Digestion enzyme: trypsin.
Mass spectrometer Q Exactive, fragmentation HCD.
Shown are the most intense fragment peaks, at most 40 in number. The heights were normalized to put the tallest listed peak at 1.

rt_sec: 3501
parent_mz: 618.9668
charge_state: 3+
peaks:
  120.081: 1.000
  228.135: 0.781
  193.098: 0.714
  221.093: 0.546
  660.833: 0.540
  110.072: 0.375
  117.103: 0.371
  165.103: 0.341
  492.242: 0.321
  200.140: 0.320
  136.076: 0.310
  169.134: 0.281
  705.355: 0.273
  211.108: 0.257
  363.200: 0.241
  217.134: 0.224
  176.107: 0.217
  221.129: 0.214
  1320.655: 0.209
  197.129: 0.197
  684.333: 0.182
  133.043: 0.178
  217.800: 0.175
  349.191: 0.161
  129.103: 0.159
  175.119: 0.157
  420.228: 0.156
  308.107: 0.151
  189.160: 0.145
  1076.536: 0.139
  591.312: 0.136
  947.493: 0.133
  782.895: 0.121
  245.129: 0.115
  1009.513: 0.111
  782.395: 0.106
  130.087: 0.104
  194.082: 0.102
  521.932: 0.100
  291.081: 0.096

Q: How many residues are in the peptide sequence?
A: The peptide has 14 residues.

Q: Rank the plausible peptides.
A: VQFC(+57.02)PFEK(+114.04)NVESTR
How sure: secure

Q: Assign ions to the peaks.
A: 120.08 Imm-F, 133.04 Imm-C(cam), 175.12 y_1, 200.14 a_2, 211.11 b_2-NH3, 217.13 internal PF-CO, 228.14 b_2, 245.13 internal PF, 308.11 internal FC(+57.02), 363.20 y_3, 492.24 y_4, 591.31 y_5, 660.83 y_10^2, 705.36 y_6, 947.49 y_7, 1076.54 y_8, 1320.66 y_10